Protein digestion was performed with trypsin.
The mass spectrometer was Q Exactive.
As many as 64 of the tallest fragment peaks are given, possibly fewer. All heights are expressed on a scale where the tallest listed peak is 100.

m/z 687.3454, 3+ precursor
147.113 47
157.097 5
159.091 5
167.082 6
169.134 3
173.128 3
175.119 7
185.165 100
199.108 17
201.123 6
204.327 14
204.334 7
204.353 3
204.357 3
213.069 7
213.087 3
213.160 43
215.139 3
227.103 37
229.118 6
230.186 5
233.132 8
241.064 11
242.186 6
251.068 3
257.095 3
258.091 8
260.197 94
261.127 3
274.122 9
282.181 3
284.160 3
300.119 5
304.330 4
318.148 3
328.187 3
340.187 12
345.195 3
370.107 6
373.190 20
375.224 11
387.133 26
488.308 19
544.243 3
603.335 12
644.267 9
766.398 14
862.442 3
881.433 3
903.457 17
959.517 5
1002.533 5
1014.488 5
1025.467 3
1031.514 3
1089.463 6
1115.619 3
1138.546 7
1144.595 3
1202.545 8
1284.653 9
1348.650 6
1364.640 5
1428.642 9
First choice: VLC(+57.02)PELGM(+15.99)LQHYDIN(+0.98)LK
Reliability: confident, 98%
Modified residues: carbamidomethylation on C3, oxidation on M8 and deamidation on N15; Elemental formula: C91H146N22O28S2; Theoretical neutral mass: 2059.0118 Da; Bonds covered: 12 of 16
Annotated peaks:
147.113 y1
260.197 y2
375.224 y3
488.308 y4
603.335 y5
766.398 y6
903.457 y7
1031.514 y8
1144.595 y9
1348.650 y11
213.160 b2
373.190 b3
242.186 y2-18
1014.488 y8-17
1284.653 y11-64
185.165 a2
345.195 a3
199.108 int. PE-28
201.123 int. DI-28
227.103 int. PE
229.118 int. DI
233.132 int. M(+15.99)L-28
258.091 int. C(+57.02)P
261.127 int. M(+15.99)L
274.122 int. LC(+57.02)
318.148 int. LGM(+15.99)
340.187 int. PEL
387.133 int. C(+57.02)PE
544.243 int. PELGM(+15.99)